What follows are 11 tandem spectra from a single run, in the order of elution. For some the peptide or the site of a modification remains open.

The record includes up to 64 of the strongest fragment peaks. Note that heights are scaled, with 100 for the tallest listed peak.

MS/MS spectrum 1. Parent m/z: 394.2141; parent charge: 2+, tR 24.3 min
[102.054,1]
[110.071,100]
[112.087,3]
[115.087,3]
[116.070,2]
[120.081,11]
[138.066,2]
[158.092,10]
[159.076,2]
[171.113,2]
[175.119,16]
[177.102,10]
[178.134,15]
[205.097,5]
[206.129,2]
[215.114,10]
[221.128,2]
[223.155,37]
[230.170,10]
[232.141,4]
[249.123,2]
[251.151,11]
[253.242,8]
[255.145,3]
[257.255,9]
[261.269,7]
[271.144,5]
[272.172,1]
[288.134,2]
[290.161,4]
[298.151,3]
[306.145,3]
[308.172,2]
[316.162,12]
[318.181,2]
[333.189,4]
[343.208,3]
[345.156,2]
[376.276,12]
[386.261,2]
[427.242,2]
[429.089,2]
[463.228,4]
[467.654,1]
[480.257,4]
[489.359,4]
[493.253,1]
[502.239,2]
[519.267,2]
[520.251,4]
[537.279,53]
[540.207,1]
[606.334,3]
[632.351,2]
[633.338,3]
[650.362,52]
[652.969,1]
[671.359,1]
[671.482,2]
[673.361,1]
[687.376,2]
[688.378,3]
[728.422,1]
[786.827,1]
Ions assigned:
175.119,y1 +R
232.141,y2 +G
333.189,y3 +T
480.257,y4 +F
537.279,y5 +G
650.362,y6 +L
251.151,b2 +HL
308.172,b3 +G
158.092,y1-NH3
215.114,y2-NH3
316.162,y3-NH3
463.228,y4-NH3
519.267,y5-H2O
520.251,y5-NH3
632.351,y6-H2O
633.338,y6-NH3
290.161,b3-H2O
298.151,b6-H2O^2
223.155,a2
159.076,internal TG
171.113,internal LG
177.102,internal GF-CO
205.097,internal GF
221.128,internal FT-CO
249.123,internal FT
288.134,internal GFT-H2O
306.145,internal GFT
318.181,internal LGF
110.071,imm H
112.087,imm R-NH3
120.081,imm F
Sequence: HLGFTGR
Confidence in the match: 0.99
Next best: nothing close
Modifications: none
Mass error: -0.0 ppm
Order taken from the database: none

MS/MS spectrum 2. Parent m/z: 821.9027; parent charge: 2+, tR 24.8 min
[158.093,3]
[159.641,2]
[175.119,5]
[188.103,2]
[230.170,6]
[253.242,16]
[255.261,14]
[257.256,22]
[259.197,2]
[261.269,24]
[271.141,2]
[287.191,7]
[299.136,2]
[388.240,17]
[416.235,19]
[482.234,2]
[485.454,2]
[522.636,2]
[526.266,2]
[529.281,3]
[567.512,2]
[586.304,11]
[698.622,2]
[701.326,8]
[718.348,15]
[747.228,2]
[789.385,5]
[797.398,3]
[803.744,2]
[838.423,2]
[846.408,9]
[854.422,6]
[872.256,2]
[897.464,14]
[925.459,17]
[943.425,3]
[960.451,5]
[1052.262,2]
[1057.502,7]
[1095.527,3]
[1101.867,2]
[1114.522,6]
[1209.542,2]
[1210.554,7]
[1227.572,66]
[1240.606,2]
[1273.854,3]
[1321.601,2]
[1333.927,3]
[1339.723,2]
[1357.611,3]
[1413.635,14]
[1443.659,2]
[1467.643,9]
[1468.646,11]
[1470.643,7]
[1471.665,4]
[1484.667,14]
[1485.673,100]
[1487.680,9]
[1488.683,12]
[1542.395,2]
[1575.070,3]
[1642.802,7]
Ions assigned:
175.119,y1 +R
718.348,y7
789.385,y8 +A
846.408,y9 +G
960.451,y10 +N
1057.502,y11 +P
1114.522,y12 +G
1227.572,y13 +P(ox)
287.191,b1 +(tmt)-G
416.235,b2 +E
529.281,b3 +P(ox)
586.304,b4 +G
797.398,b6 +PN
854.422,b7 +G
925.459,b8 +A
1095.527,b10 +P(ox)G
158.093,y1-NH3
701.326,y7-NH3
943.425,y10-NH3
1210.554,y13-NH3
259.197,a1
388.240,a2
897.464,a8
1642.802,prec
299.136,internal P(ox)GQ
230.170,tag ion
Sequence: (tmt)-GEP(ox)GPNGAP(ox)GQSGTR
Confidence in the match: 0.75
Next best: anything else, 0.25

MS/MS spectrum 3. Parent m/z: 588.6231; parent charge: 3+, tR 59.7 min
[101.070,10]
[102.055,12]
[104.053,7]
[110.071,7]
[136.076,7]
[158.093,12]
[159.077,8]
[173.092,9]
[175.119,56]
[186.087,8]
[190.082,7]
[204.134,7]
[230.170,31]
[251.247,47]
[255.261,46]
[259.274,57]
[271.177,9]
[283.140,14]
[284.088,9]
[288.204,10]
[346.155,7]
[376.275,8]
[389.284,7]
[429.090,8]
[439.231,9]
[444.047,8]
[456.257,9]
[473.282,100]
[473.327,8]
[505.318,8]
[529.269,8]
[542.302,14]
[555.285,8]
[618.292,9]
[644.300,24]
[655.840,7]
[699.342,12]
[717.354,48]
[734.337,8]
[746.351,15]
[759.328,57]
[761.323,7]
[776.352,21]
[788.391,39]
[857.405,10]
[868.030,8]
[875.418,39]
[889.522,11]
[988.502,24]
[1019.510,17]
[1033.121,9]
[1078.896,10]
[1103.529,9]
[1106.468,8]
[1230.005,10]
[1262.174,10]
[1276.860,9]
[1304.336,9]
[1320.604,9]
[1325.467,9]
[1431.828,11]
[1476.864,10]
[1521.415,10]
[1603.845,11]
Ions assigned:
175.119,y1 +R
288.204,y2 +L
473.282,y4 +GQ
717.354,y6 +EN(deam)
788.391,y7 +A
875.418,y8 +S
988.502,y9 +L
1103.529,y10 +D
776.352,b4
158.093,y1-NH3
271.177,y2-NH3
456.257,y4-NH3
699.342,y6-H2O
857.405,y8-H2O
529.269,b2-NH3
644.300,b3-NH3
759.328,b4-NH3
159.077,internal SA
186.087,internal GQ
101.070,imm Q
102.055,imm E
230.170,tag ion
Sequence: (tmt)-RC(cam)DDLSAEN(deam)GQLR
Confidence in the match: 0.99
Next best: nothing close
Modifications: a TMT 6/10/11-plex tag on the N-terminus, carbamidomethylation on C2 and deamidation on N9
Mass error: +0.2 ppm
Order taken from the database: R1-D3, E8-N9, G10-Q11

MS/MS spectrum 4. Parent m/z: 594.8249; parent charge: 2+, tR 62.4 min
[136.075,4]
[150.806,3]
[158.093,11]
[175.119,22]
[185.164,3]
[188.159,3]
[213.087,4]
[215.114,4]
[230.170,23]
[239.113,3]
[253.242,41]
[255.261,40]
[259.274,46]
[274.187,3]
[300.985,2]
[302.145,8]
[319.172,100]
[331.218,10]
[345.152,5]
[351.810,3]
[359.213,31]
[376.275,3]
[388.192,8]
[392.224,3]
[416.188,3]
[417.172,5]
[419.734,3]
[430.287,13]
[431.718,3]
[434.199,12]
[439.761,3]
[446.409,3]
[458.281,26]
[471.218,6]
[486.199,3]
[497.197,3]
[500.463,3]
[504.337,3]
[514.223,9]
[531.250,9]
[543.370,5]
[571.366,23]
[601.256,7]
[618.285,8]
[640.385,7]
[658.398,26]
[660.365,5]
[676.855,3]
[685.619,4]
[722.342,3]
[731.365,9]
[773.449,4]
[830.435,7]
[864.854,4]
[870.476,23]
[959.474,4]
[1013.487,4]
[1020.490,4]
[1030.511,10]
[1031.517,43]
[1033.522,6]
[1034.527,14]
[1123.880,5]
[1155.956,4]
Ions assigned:
175.119,y1 +R
319.172,y3 +SG
434.199,y4 +N(deam)
531.250,y5 +P
618.285,y6 +S
731.365,y7 +I
830.435,y8 +V
359.213,b1 +(tmt)-E
458.281,b2 +V
571.366,b3 +I
658.398,b4 +S
870.476,b6 +PN(deam)
158.093,y1-NH3
215.114,y2-NH3
302.145,y3-NH3
416.188,y4-H2O
417.172,y4-NH3
514.223,y5-NH3
601.256,y6-NH3
640.385,b4-H2O
331.218,a1
430.287,a2
543.370,a3
213.087,internal PN(deam)
230.170,tag ion
Sequence: (tmt)-EVISPN(deam)SGR
Confidence in the match: 0.99
Next best: nothing close
Modifications: a TMT 6/10/11-plex tag on the N-terminus and deamidation on N6
Mass error: +0.3 ppm
Order taken from the database: S7-G8

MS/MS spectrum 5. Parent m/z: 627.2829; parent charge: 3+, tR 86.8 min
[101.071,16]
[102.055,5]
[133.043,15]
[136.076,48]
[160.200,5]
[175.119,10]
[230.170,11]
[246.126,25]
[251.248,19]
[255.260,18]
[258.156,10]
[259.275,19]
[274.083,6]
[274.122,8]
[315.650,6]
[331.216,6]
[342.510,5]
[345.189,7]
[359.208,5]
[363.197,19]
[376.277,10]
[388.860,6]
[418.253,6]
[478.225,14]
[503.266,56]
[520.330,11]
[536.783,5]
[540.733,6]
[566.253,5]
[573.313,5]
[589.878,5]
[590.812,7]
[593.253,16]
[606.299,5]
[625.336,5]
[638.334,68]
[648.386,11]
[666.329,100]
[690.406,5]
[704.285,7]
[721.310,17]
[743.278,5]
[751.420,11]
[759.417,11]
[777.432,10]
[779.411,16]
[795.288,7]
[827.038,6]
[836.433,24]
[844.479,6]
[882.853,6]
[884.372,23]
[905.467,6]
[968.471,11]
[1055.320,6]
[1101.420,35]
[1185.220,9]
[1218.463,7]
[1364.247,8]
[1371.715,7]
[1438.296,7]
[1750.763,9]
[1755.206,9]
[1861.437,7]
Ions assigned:
175.119,y1 +R
363.197,y3 +ST
478.225,y4 +D
593.253,y5 +D
721.310,y6 +Q
884.372,y7 +Y
1101.420,y9 +GC(cam)
359.208,b1 +(tmt)-E
503.266,b3 +SG
666.329,b4 +Y
779.411,b5 +I
836.433,b6 +G
258.156,y2-H2O
345.189,y3-H2O
704.285,y6-NH3
331.216,a1
418.253,a2
638.334,a4
751.420,a5
101.071,imm Q
102.055,imm E
133.043,imm C(cam)
136.076,imm Y
230.170,tag ion
Sequence: (tmt)-ESGYIGC(cam)YQDDSTR
Confidence in the match: 0.99
Next best: nothing close
Modifications: a TMT 6/10/11-plex tag on the N-terminus and carbamidomethylation on C7
Mass error: +0.6 ppm
Order taken from the database: S2-G3, S12-T13

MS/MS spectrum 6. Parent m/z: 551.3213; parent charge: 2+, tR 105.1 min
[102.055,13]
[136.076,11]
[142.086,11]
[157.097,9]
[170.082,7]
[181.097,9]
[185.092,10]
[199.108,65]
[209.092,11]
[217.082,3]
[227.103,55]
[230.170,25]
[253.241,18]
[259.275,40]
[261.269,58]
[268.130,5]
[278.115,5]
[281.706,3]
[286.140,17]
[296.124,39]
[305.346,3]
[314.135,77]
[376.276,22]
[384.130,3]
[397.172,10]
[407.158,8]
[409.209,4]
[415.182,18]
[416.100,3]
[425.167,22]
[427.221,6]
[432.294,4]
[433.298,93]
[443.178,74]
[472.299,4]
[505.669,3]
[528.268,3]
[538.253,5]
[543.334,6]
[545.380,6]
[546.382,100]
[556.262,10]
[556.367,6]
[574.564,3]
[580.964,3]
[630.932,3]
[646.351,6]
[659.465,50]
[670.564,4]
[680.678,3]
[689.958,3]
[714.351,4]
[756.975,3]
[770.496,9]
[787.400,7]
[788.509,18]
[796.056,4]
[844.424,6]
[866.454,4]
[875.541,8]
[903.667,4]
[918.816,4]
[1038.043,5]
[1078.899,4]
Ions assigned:
376.276,y1 +K(tmt)
433.298,y2 +G
546.382,y3 +L
788.509,y5 +IE
199.108,b2 +TP
314.135,b3 +D
427.221,b4 +I
556.262,b5 +E
770.496,y5-H2O
181.097,b2-H2O
296.124,b3-H2O
409.209,b4-H2O
538.253,b5-H2O
286.140,a3
528.268,a5
102.055,imm E
230.170,tag ion
Sequence: TPDIELGK(tmt)
Confidence in the match: 0.65
Next best: TPDILEGK(tmt), 0.10; anything else, 0.25
These differ by one swap of neighbours.

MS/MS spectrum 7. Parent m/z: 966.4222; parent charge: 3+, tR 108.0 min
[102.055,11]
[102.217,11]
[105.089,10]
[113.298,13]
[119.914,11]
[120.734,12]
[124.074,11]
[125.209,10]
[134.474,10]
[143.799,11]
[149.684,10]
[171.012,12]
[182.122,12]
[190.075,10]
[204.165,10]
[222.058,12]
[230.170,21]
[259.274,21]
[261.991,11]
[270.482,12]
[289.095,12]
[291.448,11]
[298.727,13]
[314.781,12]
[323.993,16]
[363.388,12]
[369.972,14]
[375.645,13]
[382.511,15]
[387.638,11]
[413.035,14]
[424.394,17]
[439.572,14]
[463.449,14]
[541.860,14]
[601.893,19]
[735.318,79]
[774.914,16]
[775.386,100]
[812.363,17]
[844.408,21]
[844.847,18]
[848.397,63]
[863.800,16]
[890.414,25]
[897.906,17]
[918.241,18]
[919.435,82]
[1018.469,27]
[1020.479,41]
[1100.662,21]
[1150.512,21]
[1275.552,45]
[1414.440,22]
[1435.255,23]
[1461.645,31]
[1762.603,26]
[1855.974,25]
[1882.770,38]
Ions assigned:
775.386,y7
890.414,y8 +N(deam)
1018.469,y9 +Q
1275.552,y11 +PC(cam)
735.318,b4
848.397,b5 +I
919.435,b6 +A
1020.479,b7 +T
102.055,imm E
230.170,tag ion
Sequence: (tmt)-C(cam)ETDIATEC(cam)QANPC(cam)QN(deam)GGVC(cam)LNR
Confidence in the match: 0.90
Next best: nothing close
Modifications: a TMT 6/10/11-plex tag on the N-terminus, carbamidomethylation on C1, carbamidomethylation on C9, carbamidomethylation on C14, deamidation on N16 and carbamidomethylation on C20
Mass error: +1.3 ppm
Order taken from the database: C1-D4, E8-N12, P13-C14, G17-R23

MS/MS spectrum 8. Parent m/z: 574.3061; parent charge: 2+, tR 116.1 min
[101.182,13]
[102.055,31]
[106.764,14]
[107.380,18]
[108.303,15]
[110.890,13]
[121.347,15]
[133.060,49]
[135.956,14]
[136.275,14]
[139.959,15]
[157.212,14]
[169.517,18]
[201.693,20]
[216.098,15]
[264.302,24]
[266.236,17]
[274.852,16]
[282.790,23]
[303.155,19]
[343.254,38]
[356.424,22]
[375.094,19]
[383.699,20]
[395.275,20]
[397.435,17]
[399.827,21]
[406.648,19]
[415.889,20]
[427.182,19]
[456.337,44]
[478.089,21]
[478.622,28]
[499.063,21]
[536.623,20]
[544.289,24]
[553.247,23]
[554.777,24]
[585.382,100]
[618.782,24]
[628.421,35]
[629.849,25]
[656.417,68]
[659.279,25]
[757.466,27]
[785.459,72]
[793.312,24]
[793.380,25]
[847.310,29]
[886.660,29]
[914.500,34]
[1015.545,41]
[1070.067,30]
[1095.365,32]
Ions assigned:
133.060,y1 +N
343.254,b1 +(tmt)-L
456.337,b2 +L
585.382,b3 +E
656.417,b4 +A
785.459,b5 +E
914.500,b6 +E
1015.545,b7 +T
216.098,y2-H2O
628.421,a4
757.466,a5
102.055,imm E
Sequence: (tmt)-LLEAEETN
Confidence in the match: 0.99
Next best: nothing close
Modifications: a TMT 6/10/11-plex tag on the N-terminus
Mass error: +0.5 ppm
Order taken from the database: none

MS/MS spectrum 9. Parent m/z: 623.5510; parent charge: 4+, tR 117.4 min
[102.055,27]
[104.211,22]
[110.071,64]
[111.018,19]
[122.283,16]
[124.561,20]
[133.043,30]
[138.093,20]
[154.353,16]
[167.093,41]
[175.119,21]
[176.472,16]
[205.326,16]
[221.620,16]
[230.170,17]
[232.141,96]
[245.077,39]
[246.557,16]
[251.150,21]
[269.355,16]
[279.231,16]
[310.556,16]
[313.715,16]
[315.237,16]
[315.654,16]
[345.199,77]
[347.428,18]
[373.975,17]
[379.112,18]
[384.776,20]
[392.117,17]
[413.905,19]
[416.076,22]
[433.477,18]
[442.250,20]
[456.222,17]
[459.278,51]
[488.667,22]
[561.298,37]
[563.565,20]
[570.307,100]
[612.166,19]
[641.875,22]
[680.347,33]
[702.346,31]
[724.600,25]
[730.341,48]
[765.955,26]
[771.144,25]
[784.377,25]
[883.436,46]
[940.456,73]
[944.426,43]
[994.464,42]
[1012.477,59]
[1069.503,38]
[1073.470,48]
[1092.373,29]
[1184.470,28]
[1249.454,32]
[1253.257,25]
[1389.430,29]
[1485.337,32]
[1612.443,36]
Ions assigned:
175.119,y1 +R
232.141,y2 +G
561.298,y5 +TID
883.436,y8 +GQH
1012.477,y9 +E
345.199,b1 +(tmt)-D
442.250,b2 +P
570.307,b3 +Q
730.341,b4 +C(cam)
944.426,b6 +VD
1073.470,b7 +E
680.347,y6-H2O
994.464,y9-H2O
702.346,a4
102.055,imm E
110.071,imm H
133.043,imm C(cam)
230.170,tag ion
Sequence: (tmt)-DPQC(cam)VDEVLH(cam)EGQHTIDGR
Confidence in the match: 0.35
Next best: (tmt)-DPQC(cam)VDEVLHEGQH(cam)TIDGR, 0.30; anything else, 0.35
Localization is not certain.

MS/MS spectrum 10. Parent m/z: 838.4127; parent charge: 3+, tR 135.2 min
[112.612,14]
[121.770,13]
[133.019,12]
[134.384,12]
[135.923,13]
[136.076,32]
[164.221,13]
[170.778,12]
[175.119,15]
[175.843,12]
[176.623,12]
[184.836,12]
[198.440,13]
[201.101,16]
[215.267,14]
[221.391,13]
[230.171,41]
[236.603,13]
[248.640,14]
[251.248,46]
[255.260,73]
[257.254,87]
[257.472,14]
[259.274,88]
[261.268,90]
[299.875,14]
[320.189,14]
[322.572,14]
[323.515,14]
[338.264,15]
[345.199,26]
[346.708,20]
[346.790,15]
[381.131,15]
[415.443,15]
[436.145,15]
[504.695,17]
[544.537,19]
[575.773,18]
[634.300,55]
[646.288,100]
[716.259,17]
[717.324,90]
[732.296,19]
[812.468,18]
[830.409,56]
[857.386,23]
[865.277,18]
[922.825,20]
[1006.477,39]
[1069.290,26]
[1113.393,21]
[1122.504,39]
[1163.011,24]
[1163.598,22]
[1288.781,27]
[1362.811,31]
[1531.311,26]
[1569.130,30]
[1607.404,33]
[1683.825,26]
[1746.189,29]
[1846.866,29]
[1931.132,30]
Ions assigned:
175.119,y1 +R
634.300,y5
1163.598,y8 +GK(tmt)D
1683.825,y12
345.199,b1 +(tmt)-D
646.288,b4 +ADD
717.324,b5 +A
830.409,b6 +I
1122.504,b8 +YE
732.296,y6-NH3
136.076,imm Y
230.171,tag ion
Sequence: (tmt)-DADDAIYELN(deam)GK(tmt)DLC(cam)GER
Confidence in the match: 0.75
Next best: anything else, 0.25

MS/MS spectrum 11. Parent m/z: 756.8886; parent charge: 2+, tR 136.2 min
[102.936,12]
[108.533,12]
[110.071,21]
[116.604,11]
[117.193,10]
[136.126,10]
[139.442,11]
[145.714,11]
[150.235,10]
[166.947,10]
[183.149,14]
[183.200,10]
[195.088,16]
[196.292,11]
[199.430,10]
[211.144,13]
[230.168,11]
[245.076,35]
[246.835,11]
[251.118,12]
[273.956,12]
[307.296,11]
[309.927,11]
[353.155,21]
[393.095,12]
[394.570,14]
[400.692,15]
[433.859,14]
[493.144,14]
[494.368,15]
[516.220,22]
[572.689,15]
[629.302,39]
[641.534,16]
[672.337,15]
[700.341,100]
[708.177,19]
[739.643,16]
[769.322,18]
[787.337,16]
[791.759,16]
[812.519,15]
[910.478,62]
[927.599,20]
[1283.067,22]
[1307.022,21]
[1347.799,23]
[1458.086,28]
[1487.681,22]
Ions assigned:
353.155,b3 +HSQ
516.220,b4 +Y
629.302,b5 +L
700.341,b6 +A
910.478,b8 +PL
245.076,y2-H2O
110.071,imm H
Sequence: HSQYLAPLIVGAED
Confidence in the match: 0.65
Next best: anything else, 0.35

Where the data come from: Taxonomy: Mytilus galloprovincialis. Conditions of this sample: run type: fraction series; material: gills; mixed conditions: control, solvent control (acetone) and TDCPP 10 µg/L at 7 and 28 days; extract: high pH reversed-phase peptide fraction; fraction: fraction 1. Peptides were produced with trypsin as the protease. These spectra were measured on LTQ Orbitrap Elite.